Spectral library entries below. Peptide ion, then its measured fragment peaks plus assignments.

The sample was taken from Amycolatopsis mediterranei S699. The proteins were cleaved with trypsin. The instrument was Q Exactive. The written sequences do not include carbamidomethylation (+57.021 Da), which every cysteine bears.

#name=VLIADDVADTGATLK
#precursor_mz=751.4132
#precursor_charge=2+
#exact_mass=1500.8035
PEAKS
120.081	2
129.102	3 (y1-H2O)
130.086	3 (y1-NH3)
136.076	2
143.081	2
147.112	7 (y1)
157.133	9 (IA-CO internal)
175.118	3
178.053	3
185.128	10 (IA internal)
185.165	65 (a2)
199.180	9 (LI-CO internal)
213.086	8
213.159	100 (b2)
213.182	4
227.175	6 (LI internal)
260.194	3 (y2)
270.109	2
281.222	4
284.198	3
300.154	4 (IAD internal)
302.097	3 (ADD internal)
326.243	20 (b3)
330.128	2 (DDV internal)
361.244	6 (y3)
397.281	3 (b4)
401.165	4 (ADDV internal)
412.178	2
415.182	8 (IADD internal)
427.267	2
471.266	11
486.252	3
489.302	15 (y5)
570.334	3
590.351	26 (y6)
613.315	4
627.328	3 (b6)
641.373	13
705.376	15 (y7)
745.294	2
754.457	3
776.415	46 (y8)
841.488	6
852.530	17
853.534	22
875.483	13 (y9)
966.601	2
990.513	21 (y10)
991.502	6
1004.557	3
1087.520	2 (y11-H2O)
1095.638	6
1105.539	45 (y11)
1158.564	3 (y12-H2O)
1159.575	7
1176.573	84 (y12)
1216.615	7
1217.639	2
1289.652	28 (y13)
Est. probability: 99%

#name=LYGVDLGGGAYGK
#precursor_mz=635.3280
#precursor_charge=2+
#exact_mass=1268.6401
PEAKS
119.049	1
120.081	2
129.102	15 (y1-H2O)
130.086	1 (y1-NH3)
136.075	90 (immonium Y)
141.102	1
147.112	6 (y1)
157.097	2 (GV internal)
157.133	2
173.128	3
175.118	2
178.053	14
187.107	2 (y2-NH3)
190.489	1
199.108	2
199.179	2
201.123	4 (DL-CO internal)
204.134	16 (y2)
207.853	3
207.876	4
210.023	4
221.092	9 (YG internal)
227.102	2
227.174	2
229.117	2 (DL internal)
231.096	2
243.109	2 (GGGA internal)
249.159	100 (a2)
272.123	7 (GVD internal)
274.119	2
277.154	28 (b2)
302.137	3
320.161	2 (YGV internal)
321.130	21
328.188	2 (VDL internal)
334.175	33 (b3)
337.119	6
337.161	15
367.197	21 (y3)
385.206	1 (GVDL internal)
405.248	10
409.236	1
435.188	10 (YGVD internal)
438.233	6 (y4)
449.204	2
471.219	6
495.253	7 (y5)
499.242	2
503.246	2
548.274	2 (b5)
552.276	14 (y6)
609.298	47 (y7)
627.301	6
671.836	1
691.308	2
722.382	25 (y8)
790.374	1
837.408	50 (y9)
936.471	9 (y10)
975.490	2 (y11-H2O)
993.498	63 (y11)
1156.543	10
Est. probability: 99%